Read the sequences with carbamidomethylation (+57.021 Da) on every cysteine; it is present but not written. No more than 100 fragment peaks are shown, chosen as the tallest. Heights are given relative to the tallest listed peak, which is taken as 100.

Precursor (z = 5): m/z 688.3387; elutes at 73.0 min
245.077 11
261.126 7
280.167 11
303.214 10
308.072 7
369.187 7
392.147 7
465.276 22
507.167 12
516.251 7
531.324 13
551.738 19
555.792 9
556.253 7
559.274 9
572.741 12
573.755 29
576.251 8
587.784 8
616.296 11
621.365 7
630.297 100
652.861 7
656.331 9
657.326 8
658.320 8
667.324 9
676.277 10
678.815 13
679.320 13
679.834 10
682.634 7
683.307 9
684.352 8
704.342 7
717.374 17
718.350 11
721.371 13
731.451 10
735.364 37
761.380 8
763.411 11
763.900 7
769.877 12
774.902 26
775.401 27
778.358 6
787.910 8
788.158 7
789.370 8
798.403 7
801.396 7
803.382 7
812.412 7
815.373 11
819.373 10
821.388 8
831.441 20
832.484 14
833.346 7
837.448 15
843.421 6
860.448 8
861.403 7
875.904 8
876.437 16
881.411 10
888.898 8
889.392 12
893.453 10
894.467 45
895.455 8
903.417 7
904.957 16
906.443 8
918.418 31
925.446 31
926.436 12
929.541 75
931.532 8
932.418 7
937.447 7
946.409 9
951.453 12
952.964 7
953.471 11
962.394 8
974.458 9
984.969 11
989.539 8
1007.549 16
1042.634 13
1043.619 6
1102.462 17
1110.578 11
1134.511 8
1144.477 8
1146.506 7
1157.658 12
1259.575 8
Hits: {"KM[Oxidation]DNAKPCGGAIPLCM[Oxidation]IDEFDLPTSIIDRK": "99%"}
PTMs: oxidation on M2 and oxidation on M16
Elemental formula: C146H241N39O48S4
Calculated mass: 3436.6499 Da
Share of listed intensity explained: 44%
Backbone bonds with an ion: 19 of 29
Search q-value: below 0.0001
Taxon: Ectocarpus siliculosus
Measured neutral mass: 3436.657 Da
Stretches of unproven order: K1-A5, C8-A11, S25-I26, I27-D28, R29-K30
Marked peaks: y2 = 303.214 | int(DEF) = 392.147 | y8^2 = 465.276 | y4 = 531.324 | int(PCGGAI) = 556.253 | b11^2 = 573.755 | b5 = 576.251 | b12^2 = 630.297 | y11^2 = 652.861 | b13^2 = 678.815 | b13^2 M+1 = 679.320 | b6 = 704.342 | y12^2 = 717.374 | y6 = 731.451 | b14^2 = 735.364 | y13^2 = 774.902 | y13^2 M+1 = 775.401 | b7 = 801.396 | b15^2 = 815.373 | y14^2 = 831.441 | y7 = 832.484 | b16^2 = 888.898 | b16^2 M+1 = 889.392 | y15^2 = 904.957 | y8 = 929.541 | y16^2 = 984.969 | y9 = 1042.634 | b11 = 1146.506 | y10 = 1157.658 | b12 = 1259.575

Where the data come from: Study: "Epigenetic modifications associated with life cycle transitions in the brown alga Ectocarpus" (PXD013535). The specimen is from Ectocarpus siliculosus. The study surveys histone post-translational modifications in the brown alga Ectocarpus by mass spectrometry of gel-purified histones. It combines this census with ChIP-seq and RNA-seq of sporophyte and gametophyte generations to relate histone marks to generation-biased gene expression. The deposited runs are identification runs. Conditions of this sample: strain: Ec32; material: histones from isolated nuclei; extract: acid-extracted histones, SDS-PAGE gel band, protease digest. Peptides were generated by digestion with trypsin. Which instrument and fragmentation? Q Exactive HF-X and HCD.